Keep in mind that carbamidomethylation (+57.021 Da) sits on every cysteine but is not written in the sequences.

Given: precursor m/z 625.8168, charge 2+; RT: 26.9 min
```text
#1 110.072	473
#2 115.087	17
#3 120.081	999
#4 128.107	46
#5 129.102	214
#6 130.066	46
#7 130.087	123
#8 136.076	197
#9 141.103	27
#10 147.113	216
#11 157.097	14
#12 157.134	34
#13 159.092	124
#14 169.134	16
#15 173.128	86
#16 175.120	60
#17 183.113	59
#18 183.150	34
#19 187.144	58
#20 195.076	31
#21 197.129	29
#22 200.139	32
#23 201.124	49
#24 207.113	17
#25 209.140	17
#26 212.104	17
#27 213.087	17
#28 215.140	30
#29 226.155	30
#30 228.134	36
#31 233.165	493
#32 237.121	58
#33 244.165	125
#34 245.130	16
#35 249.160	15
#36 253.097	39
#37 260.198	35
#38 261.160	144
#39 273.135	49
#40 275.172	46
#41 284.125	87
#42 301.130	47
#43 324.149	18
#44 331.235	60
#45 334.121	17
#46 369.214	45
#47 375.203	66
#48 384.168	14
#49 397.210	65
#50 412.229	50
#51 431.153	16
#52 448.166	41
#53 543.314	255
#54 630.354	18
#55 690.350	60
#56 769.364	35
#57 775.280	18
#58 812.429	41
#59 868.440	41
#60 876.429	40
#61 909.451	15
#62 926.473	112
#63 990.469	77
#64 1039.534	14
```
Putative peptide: FLNWM(+15.99)PDALK
Confidence: possible
Other contenders: FLNWM(+15.99)PDAIK (possible)
These differ only by I and L, which have the same mass.
Fragment ions (best match): 120.081 Imm-F | 129.102 y1-H2O | 130.087 y1-NH3 | 147.113 y1 | 159.092 Imm-W | 200.139 internal LN-CO | 213.087 internal PD | 228.134 internal LN | 233.165 a2 | 260.198 y2 | 261.160 b2 | 273.135 internal NW-CO | 284.125 internal PDA | 301.130 internal NW | 331.235 y3 | 334.121 internal WM(+15.99) | 375.203 b3 | 397.210 internal PDAL | 448.166 internal NWM(+15.99) | 543.314 y5 | 690.350 y6 | 812.429 y7-CH4SO | 876.429 y7 | 926.473 y8-CH4SO | 990.469 y8

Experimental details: Proteins were proteolysed with trypsin. Mass spectrometer: Q Exactive.